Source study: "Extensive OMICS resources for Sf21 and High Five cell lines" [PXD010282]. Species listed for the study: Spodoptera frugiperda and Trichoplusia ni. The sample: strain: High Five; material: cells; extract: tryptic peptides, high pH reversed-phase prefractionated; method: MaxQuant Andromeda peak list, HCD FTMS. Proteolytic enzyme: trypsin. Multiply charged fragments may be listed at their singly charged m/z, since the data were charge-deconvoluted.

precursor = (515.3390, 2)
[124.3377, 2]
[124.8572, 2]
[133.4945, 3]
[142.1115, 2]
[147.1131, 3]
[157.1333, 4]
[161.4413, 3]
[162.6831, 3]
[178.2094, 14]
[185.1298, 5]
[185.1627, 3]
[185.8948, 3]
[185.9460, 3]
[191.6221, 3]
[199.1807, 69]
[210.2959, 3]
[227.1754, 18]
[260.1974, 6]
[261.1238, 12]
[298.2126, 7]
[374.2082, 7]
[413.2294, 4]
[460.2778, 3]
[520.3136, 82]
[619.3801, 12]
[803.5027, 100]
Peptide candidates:
1. IIAIVPYIK [99%]
Calculated monoisotopic mass: 1028.6634 Da
Error: +0.0 ppm
Matched intensity: 86%
Cleavages seen: 6 of 8
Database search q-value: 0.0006
Neutral mass: 1028.663 Da
Matched peaks: y1 = 147.1131; int IA-CO = 157.1333; int IA = 185.1298; a2 = 199.1807; b2 = 227.1754; y2 = 260.1974; int PY = 261.1238; b3 = 298.2126; int PYI = 374.2082; y4 = 520.3136; y5 = 619.3801; y7 = 803.5027